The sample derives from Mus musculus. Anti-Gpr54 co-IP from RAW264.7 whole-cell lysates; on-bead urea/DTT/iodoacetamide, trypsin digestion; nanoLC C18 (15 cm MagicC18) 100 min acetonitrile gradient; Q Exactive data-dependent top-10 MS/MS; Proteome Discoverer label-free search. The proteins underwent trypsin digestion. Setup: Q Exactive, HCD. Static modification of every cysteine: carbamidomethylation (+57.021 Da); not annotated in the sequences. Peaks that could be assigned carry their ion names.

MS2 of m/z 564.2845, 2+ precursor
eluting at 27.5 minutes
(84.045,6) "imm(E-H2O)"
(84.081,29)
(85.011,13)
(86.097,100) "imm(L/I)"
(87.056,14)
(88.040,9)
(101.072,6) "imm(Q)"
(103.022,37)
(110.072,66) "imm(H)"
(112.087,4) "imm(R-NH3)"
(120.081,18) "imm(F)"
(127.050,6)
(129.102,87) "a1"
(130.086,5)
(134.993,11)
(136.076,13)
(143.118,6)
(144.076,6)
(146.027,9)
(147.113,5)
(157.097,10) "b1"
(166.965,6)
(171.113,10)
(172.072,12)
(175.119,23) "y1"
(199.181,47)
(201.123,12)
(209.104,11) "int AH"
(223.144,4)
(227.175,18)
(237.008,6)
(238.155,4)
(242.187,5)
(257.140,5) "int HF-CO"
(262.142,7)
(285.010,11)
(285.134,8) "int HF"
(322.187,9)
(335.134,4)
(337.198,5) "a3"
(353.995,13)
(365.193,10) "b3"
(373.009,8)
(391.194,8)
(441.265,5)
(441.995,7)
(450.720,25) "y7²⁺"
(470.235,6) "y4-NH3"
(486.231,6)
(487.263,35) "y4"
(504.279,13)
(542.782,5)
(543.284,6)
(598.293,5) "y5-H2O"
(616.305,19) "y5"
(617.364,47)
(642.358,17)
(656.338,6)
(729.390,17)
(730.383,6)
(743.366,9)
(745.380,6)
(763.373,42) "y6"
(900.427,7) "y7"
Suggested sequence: (carb)-LAHFEPSQR
Chance of being right: 0.85
Next best: nothing close
Formula: C49H74N16O15
Theoretical neutral mass: 1126.5520 Da
Precursor mass error: +2.2 ppm
Share of listed intensity explained: 50%
Backbone bonds with an ion: 6 of 8
Protein's organism: Mus musculus
Observed mass: 1126.554 Da
Residues whose order the peaks leave open: P6-Q8